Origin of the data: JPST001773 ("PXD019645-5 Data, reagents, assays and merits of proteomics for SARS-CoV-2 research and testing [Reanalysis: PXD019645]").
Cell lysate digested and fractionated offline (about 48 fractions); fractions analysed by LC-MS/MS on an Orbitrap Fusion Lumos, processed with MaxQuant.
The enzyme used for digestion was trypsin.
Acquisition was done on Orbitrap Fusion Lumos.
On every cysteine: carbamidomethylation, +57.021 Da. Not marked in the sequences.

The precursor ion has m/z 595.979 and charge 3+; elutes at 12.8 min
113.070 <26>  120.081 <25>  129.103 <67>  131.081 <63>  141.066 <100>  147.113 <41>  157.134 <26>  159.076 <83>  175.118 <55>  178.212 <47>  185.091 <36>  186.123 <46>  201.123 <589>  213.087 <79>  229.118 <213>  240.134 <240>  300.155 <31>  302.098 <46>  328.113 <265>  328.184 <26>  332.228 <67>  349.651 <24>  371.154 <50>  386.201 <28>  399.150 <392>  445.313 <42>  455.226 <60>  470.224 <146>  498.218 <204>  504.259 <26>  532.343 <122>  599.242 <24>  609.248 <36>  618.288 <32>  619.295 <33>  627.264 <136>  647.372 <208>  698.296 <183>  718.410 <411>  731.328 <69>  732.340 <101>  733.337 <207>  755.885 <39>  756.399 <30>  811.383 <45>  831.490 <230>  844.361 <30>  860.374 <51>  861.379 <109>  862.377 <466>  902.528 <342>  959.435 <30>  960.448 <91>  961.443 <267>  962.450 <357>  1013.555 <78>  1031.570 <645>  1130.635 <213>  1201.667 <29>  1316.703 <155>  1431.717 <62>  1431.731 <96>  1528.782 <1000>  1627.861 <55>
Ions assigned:
y1 +K: 147.113
y3 +GK: 332.228
y4 +L: 445.313
y5 +S: 532.343
y6 +D: 647.372
y7 +A: 718.410
y8 +L: 831.490
y9 +A: 902.528
y10 +E: 1031.570
y11 +V: 1130.635
y12 +A: 1201.667
y13 +D: 1316.703
y14 +D: 1431.731
y15 +P: 1528.782
y16 +V: 1627.861
b2 +GT: 159.076
b5 +VPD: 470.224
y1-18: 129.103
y10-18: 1013.555
y15-18(2+): 755.885
b2-18: 141.066
b3-18: 240.134
a2: 131.081
int PD-28: 185.091
int GK: 186.123
int TV: 201.123
int PD: 213.087
int VE: 229.118
int AVE: 300.155
int DDA: 302.098
int PDD: 328.113
int PDDA: 399.150
int PDDAV: 498.218
int PDDAVE: 627.264
Top hit: GTVPDDAVEALADSLGKK
Est. probability: 0.99
Other possibilities: nothing close
Modifications: none
Molecular formula: C76H128N20O29
Calculated monoisotopic mass: 1784.9156 Da
Explained intensity: 71%
Bonds covered: 15 of 17
Precursor neutral mass: 1784.915 Da
Residues the ladder does not order: G1-T2, G16-K17